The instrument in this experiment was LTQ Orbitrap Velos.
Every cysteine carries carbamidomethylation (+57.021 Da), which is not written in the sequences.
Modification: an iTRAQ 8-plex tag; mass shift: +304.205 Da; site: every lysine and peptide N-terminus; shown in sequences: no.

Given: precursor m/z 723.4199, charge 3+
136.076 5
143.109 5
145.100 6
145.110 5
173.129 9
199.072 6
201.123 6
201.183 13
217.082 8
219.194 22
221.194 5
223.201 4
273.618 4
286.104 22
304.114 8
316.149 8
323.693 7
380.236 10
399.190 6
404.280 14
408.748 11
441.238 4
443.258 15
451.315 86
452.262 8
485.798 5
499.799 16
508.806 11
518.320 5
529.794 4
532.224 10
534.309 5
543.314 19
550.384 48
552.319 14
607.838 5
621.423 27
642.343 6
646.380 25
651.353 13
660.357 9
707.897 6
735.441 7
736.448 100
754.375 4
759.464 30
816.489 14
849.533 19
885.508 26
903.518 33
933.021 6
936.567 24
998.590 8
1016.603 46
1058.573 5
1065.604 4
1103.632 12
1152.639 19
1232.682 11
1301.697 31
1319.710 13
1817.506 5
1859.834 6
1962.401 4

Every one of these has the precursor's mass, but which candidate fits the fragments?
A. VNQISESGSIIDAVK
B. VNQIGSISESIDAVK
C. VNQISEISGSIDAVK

Answer: B
Matches among the b and y ions: 10 for A, 18 for B and 12 for C.

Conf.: confident, 99%
Peak identities:
SI-CO internal 173.129
SE-H2O internal 199.072
SI internal 201.123
SE internal 217.082
SES-H2O internal 286.104
SES internal 304.114
SID internal 316.149
b1 404.280
y1 451.315
b2 518.320
y2 550.384
y3 621.423
b3 646.380
y4 736.448
b4 759.464
b5 816.489
y5 849.533
b6-H2O 885.508
b6 903.518
y6 936.567
b7-H2O 998.590
b7 1016.603
y7 1065.604
b8 1103.632
y8 1152.639
b9 1232.682
b10-H2O 1301.697
b10 1319.710